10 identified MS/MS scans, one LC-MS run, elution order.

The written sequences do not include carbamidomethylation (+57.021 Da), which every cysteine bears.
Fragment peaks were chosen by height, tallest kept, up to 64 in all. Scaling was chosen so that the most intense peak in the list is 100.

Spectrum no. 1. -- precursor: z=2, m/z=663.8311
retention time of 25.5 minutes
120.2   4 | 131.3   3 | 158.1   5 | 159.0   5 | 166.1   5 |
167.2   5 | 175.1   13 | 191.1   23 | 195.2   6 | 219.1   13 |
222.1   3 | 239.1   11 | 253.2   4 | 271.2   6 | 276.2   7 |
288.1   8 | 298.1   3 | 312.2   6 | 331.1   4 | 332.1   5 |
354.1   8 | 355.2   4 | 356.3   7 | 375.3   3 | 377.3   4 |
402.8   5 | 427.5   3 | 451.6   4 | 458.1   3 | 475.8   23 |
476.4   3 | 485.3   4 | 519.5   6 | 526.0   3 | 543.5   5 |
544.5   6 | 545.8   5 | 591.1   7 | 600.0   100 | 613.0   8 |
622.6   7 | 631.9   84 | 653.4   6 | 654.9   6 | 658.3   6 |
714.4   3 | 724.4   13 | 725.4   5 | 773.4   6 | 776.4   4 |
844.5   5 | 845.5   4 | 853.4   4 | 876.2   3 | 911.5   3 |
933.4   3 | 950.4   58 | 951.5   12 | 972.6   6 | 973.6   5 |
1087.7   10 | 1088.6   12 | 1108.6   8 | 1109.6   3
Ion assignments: y(1) +R at 175.1, y(2) +H at 312.2, y(5) +NQV at 653.4, y(6) +A at 724.4, y(7) +E at 853.4, y(8) +P at 950.4, y(8)^2 at 475.8, y(10) +GT at 1108.6, b(2) +AF at 219.1, b(3) +G at 276.2, b(4) +T at 377.3, y(1)-NH3 at 158.1, y(8)-NH3 at 933.4, a(2) at 191.1, prec-H2O^2 at 654.9, imm(F) at 120.2, y(6) 13C at 725.4, y(8) 13C at 951.5, y(10) 13C at 1109.6
Hits: {"AFGTPEANQVHR": "confident, 99%"}
Chemical formula: C57H87N19O18
Bond coverage: 8 of 11
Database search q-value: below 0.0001
Organism: Mycolicibacterium smegmatis

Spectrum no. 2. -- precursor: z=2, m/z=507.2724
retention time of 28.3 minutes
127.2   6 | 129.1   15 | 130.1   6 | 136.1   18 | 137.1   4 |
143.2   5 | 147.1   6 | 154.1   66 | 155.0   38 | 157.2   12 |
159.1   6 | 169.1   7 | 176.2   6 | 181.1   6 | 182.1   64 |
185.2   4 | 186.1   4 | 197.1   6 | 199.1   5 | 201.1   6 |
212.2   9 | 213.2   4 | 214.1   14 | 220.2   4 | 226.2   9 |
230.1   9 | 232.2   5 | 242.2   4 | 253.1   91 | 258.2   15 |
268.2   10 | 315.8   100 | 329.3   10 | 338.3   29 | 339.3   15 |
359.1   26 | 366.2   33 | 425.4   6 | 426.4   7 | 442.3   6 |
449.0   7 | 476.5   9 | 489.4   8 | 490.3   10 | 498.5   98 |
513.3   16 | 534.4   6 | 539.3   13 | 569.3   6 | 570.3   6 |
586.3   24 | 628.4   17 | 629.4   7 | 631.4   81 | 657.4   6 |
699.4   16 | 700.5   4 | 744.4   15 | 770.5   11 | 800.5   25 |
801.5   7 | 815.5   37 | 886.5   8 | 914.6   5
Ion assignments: y(3) +GPR at 329.3, y(4) +L at 442.3, y(5) +A at 513.3, y(6) +D at 628.4, y(7) +A at 699.4, y(8) +T at 800.5, y(9) +N at 914.6, b(2) +VN at 214.1, y(1)-H2O at 157.2, b(2)-NH3 at 197.1, a(2) at 186.1, a(7) at 657.4, prec-H2O^2 at 498.5, y(6) 13C at 629.4, y(7) 13C at 700.5, y(8) 13C at 801.5
Hits: {"VNTADALGPR": "confident, 99%"}
Chemical formula: C42H72N14O15
Bond coverage: 7 of 9
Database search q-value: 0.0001
Organism: Mycolicibacterium smegmatis

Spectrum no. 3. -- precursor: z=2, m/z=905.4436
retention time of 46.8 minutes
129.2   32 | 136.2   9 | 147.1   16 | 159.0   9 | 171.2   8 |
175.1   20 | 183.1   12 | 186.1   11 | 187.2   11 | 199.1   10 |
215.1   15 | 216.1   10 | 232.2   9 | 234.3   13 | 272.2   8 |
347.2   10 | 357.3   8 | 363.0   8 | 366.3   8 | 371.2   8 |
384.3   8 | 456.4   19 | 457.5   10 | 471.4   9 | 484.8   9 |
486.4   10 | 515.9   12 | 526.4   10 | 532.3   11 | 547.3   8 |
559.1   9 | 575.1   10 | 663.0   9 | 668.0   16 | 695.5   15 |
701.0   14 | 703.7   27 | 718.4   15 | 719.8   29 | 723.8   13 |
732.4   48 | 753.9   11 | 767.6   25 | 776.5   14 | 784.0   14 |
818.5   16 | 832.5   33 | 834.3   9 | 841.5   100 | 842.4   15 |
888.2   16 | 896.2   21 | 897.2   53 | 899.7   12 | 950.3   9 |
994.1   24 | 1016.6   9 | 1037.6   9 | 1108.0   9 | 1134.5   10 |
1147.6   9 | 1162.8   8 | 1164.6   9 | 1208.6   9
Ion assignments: y(1) +K at 147.1, y(3) +AE at 347.2, y(5) +AE at 547.3, b(4) at 456.4, b(9) at 1164.6, b(12)^2 +VAE at 732.4, b(14)^2 +AE at 832.5, y(1)-H2O at 129.2, imm(Y) at 136.2
Hits: {"ARLDRYEEMVAEAEK": "confident, 99%"}
Chemical formula: C76H124N22O27S
Bond coverage: 5 of 14
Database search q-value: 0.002
Organism: Mycolicibacterium smegmatis

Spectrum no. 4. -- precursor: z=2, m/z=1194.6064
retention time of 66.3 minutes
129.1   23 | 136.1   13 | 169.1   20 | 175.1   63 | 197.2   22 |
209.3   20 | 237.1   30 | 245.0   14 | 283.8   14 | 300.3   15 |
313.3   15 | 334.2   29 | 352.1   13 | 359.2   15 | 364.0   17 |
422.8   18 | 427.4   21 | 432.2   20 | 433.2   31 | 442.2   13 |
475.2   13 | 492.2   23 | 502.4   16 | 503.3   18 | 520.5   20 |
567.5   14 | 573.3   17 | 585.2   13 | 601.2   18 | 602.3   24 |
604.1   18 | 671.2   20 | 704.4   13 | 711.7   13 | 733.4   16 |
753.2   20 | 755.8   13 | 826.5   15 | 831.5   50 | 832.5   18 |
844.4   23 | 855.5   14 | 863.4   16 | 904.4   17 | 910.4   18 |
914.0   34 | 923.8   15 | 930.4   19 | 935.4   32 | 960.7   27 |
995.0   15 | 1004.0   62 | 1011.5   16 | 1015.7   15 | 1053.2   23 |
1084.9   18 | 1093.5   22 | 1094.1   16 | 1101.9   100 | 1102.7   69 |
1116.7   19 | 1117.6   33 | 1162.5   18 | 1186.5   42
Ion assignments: y(1) +R at 175.1, y(3) +IA at 359.2, y(8) at 831.5, y(9) +V at 930.4, y(10) +W at 1116.7, y(17)^2 at 935.4, y(18)^2 +H at 1004.0, y(19)^2 +V at 1053.2, y(20)^2 +P at 1101.9, b(5) at 520.5, b(7) +VN at 733.4, b(2)-H2O at 169.1, a(5) at 492.2, prec-NH3^2 at 1186.5, y(8) 13C at 832.5
Hits: {"SVPVHVNSHEADWVSQVTGIAR": "fairly confident, 90%"}
Chemical formula: C104H162N32O33
Bond coverage: 10 of 21
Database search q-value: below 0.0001
Organism: Mycolicibacterium smegmatis

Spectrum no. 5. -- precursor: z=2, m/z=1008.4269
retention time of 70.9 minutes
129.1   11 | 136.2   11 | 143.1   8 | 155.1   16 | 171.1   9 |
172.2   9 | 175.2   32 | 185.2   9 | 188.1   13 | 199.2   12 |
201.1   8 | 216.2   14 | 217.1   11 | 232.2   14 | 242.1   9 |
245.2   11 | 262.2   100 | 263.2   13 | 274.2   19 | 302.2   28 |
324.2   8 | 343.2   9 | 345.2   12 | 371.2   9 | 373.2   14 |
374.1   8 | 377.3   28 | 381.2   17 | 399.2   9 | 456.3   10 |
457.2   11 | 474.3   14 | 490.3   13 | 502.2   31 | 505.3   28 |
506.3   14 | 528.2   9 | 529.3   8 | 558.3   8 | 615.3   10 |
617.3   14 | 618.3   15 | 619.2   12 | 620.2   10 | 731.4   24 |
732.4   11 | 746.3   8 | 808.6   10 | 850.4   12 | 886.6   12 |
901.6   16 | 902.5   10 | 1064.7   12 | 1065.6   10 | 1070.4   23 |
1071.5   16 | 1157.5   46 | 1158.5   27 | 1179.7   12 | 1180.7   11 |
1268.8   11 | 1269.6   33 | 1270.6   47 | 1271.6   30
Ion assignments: y(1) +R at 175.2, y(2) +G at 232.2, y(5) +SGE at 505.3, y(8) +TED at 850.4, y(10) +GY at 1070.4, y(11) +S at 1157.5, y(12) +I at 1270.6, y(17)^2 at 886.6, b(2) +ED at 245.2, b(4) +PG at 399.2, b(6) +FA at 617.3, b(7) +E at 746.3, b(3)-H2O at 324.2, b(4)-H2O at 381.2, b(5)-H2O at 528.2, a(4) at 371.2, imm(Y) at 136.2, y(10) 13C at 1071.5, y(11) 13C at 1158.5, y(12) 13C at 1271.6
Hits: {"EDPGFAEISGYTEDSGEGR": "confident, 99%"}
Chemical formula: C84H122N22O36
Bond coverage: 10 of 18
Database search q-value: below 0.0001
Organism: Mycolicibacterium smegmatis

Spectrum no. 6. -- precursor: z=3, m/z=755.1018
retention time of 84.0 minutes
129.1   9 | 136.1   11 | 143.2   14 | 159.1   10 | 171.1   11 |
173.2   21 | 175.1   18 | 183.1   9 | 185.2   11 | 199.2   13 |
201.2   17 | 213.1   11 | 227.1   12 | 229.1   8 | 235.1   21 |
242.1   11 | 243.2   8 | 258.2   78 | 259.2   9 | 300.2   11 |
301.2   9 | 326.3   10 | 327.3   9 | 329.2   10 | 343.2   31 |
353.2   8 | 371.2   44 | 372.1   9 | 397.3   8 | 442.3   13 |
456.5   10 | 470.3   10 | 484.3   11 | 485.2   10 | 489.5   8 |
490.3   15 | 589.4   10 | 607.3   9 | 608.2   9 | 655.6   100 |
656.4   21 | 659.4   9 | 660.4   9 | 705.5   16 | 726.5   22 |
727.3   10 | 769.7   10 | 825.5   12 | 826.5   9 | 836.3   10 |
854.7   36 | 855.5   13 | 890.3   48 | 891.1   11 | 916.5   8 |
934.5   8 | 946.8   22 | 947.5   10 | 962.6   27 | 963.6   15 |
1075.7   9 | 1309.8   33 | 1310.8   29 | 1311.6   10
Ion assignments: y(1) +R at 175.1, y(3) +PA at 343.2, y(4) +F at 490.3, y(5) +V at 589.4, y(6) +H at 726.5, y(7) +V at 825.5, y(8) +H at 962.6, y(9) +L at 1075.7, y(11) +PH at 1309.8, y(11)^2 at 655.6, y(13)^2 +EV at 769.7, y(15)^2 +GL at 854.7, y(16)^2 +A at 890.3, y(17)^2 +I at 946.8, b(3) +SGL at 258.2, b(4) +I at 371.2, b(5) +I at 484.3, y(2)-NH3 at 229.1, y(3)-NH3 at 326.3, b(4)-H2O at 353.2, b(4) 13C at 372.1, y(6) 13C at 727.3, y(8) 13C at 963.6, y(11) 13C at 1310.8
Hits: {"SGLIIAGLEVPHLHVHVFPAR selected as M+1": "fairly confident, 90%"}
Chemical formula: C106H168N30O25
Bond coverage: 14 of 20

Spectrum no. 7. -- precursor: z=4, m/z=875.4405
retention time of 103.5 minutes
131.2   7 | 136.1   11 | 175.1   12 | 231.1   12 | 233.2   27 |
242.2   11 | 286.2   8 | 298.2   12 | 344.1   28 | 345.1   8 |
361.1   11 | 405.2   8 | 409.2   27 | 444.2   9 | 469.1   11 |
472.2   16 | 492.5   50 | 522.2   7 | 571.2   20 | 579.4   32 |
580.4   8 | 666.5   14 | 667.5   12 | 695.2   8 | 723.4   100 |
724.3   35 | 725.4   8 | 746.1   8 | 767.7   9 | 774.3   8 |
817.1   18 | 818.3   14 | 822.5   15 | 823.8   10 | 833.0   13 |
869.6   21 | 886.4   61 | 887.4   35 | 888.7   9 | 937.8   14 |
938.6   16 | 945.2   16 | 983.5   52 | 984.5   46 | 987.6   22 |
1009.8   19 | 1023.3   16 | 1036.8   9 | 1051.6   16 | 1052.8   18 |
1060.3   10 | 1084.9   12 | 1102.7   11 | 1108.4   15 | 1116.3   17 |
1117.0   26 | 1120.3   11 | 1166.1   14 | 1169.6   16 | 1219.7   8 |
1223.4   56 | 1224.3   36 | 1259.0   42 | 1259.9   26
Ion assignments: y(1) +R at 175.1, y(3) +SF at 409.2, y(4) +L at 522.2, y(5) +G at 579.4, y(6) +S at 666.5, y(7) +G at 723.4, y(8) +Y at 886.4, y(9) +P at 983.5, y(9)^2 at 492.5, y(11) +DA at 1169.6, y(16)^2 at 817.1, y(19)^2 +GIA at 937.8, y(29)^3 at 1052.8, b(2) +DD at 231.1, b(3) +L at 344.1, b(4) +Q at 472.2, b(5) +V at 571.2, b(5)^2 at 286.2, b(22)^2 at 1223.4, b(23)^2 +A at 1259.0, b(26)^3 +PYG at 945.2, y(22)^2 or b(20)^2 at 1116.3, imm(Y) at 136.1, y(5) 13C at 580.4, y(7) 13C at 724.3, y(8) 13C at 887.4
Hits: {"DDLQVWQNRLDELGIAHGGIVDAPYGSGLSFR": "confident, 99%"}
Chemical formula: C155H236N44O49
Bond coverage: 16 of 31
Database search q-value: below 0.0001

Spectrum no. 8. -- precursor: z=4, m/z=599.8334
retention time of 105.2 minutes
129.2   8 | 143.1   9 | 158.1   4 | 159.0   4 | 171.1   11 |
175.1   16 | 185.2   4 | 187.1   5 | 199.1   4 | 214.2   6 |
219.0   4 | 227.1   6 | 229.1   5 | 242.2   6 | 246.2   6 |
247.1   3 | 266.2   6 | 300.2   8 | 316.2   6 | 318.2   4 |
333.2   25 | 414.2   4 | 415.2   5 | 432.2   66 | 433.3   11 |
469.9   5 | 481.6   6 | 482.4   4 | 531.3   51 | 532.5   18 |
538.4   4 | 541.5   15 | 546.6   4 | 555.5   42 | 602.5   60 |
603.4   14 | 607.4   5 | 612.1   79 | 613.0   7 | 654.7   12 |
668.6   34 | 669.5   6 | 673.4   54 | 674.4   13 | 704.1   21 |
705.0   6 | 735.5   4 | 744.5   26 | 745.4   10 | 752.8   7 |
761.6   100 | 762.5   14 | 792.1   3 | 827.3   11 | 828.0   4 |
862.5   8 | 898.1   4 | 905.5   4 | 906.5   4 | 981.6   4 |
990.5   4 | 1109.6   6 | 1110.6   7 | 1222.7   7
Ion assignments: y(1) +R at 175.1, y(2) +A at 246.2, y(3) +S at 333.2, y(4) +V at 432.2, y(5) +V at 531.3, y(5)^2 at 266.2, y(6) +A at 602.5, y(7) +A at 673.4, y(8) +A at 744.5, y(10) +DM at 990.5, b(2) +KI at 242.2, b(5) +IDH at 607.4, b(6) +Q at 735.5, b(8) +GL at 905.5, b(10) +GF at 1109.6, b(10)^2 at 555.5, b(11) +L at 1222.7, b(11)^2 at 612.1, b(12)^2 +L at 668.6, b(13)^2 +A at 704.1, b(14)^2 +D at 761.6, b(15)^2 +M at 827.3, b(16)^2 +A at 862.5, b(17)^2 +A at 898.1, y(2)-NH3 at 229.1, y(3)-NH3 at 316.2, y(4)-H2O at 414.2, y(4)-NH3 at 415.2, a(2) at 214.2, y(4) 13C at 433.3, y(5) 13C at 532.5, y(6) 13C at 603.4, y(7) 13C at 674.4, y(8) 13C at 745.4
Hits: {"KIIDHQGLGFLLADMAAAVVSAR": "confident, 99%"}
Chemical formula: C107H178N30O30S
Bond coverage: 17 of 22
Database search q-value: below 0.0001
Organism: Mycolicibacterium smegmatis

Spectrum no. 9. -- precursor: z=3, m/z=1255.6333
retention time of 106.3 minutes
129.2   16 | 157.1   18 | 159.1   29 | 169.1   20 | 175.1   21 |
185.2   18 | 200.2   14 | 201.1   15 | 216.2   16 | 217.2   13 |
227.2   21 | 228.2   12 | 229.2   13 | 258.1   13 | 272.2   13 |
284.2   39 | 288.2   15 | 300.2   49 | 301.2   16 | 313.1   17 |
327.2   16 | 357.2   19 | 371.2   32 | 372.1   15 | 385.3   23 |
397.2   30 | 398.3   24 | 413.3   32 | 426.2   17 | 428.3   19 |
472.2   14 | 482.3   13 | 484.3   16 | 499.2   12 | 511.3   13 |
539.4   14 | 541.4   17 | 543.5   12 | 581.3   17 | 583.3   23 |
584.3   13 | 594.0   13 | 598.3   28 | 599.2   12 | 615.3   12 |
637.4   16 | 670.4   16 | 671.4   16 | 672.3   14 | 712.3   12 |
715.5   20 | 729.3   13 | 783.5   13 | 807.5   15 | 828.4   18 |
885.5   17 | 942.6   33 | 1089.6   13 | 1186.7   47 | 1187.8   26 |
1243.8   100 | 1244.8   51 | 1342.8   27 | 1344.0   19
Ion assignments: y(1) +R at 175.1, y(2) +I at 288.2, y(3)^2 +L at 201.1, y(5) +AA at 543.5, y(7) +TA at 715.5, y(8) +I at 828.4, y(9) +G at 885.5, y(10) +G at 942.6, y(11) +F at 1089.6, y(12) +P at 1186.7, y(12)^2 at 594.0, y(13) +G at 1243.8, y(14) +V at 1342.8, b(2) +AI at 185.2, b(3) +D at 300.2, b(4) +L at 413.3, b(5) +Q at 541.4, a(4) at 385.3, y(1)-H2O or a(2) at 157.1, a(3) or y(5)^2 at 272.2, y(4) or y(10)^2 at 472.2, imm(W) at 159.1, y(12) 13C at 1187.8, y(13) 13C at 1244.8, y(14) 13C at 1344.0
Hits: {"AIDLQPAGDGHFQGSTVPEWANMVGPFGGITAAALIR": "fairly confident, 90%"}
Chemical formula: C169H258N46O50S
Bond coverage: 16 of 36
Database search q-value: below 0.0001
Organism: Mycolicibacterium smegmatis

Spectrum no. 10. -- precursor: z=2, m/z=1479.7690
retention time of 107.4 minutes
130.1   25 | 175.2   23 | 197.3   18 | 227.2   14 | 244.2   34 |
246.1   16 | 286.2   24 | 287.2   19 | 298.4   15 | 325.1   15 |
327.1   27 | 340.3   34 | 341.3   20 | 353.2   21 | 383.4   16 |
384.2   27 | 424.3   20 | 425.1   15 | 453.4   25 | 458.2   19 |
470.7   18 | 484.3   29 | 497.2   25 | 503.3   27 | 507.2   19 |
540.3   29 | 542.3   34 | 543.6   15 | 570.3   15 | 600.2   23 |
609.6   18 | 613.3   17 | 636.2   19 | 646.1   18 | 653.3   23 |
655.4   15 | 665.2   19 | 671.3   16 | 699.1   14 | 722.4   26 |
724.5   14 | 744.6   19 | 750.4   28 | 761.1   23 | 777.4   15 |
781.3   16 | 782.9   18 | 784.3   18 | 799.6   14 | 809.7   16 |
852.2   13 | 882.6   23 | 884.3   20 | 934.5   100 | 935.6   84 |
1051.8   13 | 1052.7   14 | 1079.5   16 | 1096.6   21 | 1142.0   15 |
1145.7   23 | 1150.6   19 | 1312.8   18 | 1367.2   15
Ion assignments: y(1) +R at 175.2, y(5) at 609.6, y(6) +I at 722.4, y(8) +PD at 934.5, y(10) +TD at 1150.6, b(6) at 542.3, b(7) +E at 671.3, b(8) +L at 784.3, b(4)-H2O at 340.3, b(7)-H2O at 653.3, b(11)-NH3 at 1096.6
Hits: {"TNAALAELVTELPEGTVVTDPDILASYR": "fairly confident, 90%"}
Chemical formula: C130H212N32O46
Bond coverage: 8 of 27
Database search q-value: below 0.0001
Organism: Mycolicibacterium smegmatis

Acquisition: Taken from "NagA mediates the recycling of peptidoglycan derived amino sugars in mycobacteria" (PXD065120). Species of origin: Mycolicibacterium smegmatis. Whole-cell proteomics of Mycobacterium smegmatis wild type and a nagA deletion mutant grown in 7H9 medium to mid-exponential phase. The study asks how loss of the GlcNAc-6-P deacetylase NagA changes cell wall related protein abundance. The sample: material: whole cells; medium: Middlebrook 7H9; time: mid-exponential phase (OD600 0.8); genotype: wild type. Enzyme: trypsin. The experiment used Orbitrap Fusion as its mass spectrometer. MS2 resolution: low (0.5 m/z tolerance).